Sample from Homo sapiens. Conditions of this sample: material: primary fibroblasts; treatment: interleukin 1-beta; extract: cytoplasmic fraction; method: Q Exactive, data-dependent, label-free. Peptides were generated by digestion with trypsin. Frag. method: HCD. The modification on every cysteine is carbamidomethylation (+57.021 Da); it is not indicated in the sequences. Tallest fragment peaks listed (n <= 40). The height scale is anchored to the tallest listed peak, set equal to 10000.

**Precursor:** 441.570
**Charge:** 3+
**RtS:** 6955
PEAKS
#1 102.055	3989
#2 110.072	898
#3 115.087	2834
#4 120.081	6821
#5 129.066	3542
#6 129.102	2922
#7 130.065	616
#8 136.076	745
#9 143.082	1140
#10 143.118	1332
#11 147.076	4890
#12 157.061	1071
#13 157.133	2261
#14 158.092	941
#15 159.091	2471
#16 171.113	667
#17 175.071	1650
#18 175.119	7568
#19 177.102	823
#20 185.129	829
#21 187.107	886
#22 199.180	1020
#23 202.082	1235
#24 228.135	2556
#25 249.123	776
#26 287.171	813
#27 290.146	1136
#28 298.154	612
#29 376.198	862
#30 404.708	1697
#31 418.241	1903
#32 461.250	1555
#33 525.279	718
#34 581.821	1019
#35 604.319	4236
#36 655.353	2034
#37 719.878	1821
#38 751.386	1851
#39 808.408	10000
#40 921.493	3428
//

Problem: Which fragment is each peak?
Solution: y1 175.119 | y2 290.146 | y3 418.241 | y4 604.319 | y5 751.386 | y5^2+ 376.198 | y6 808.408 | y6^2+ 404.708 | y7 921.493 | y7^2+ 461.250 | b2 175.071 | y1-NH3 158.092 | b2-H2O 157.061 | a2 147.076 | int. GL-CO 143.118 | int. GL 171.113 | int. SGG 202.082 | int. GGL 228.135 | Imm-F 120.081 | Imm-W 159.091

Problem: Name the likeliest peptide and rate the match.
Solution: SSGGLLGFWKDR (0.90)

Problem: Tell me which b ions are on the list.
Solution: b2.

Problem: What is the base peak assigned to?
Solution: The peak at m/z 808.408 is assigned to y6, which represents the last 6 residues (GFWKDR), charge 1+.

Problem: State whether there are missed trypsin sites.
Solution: The enzyme failed to cut after K10, giving a count of 1.

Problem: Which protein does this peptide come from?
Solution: Pleckstrin homology domain-containing family O member 2 (PLEKHO2, Q8TD55), residues 28 to 39.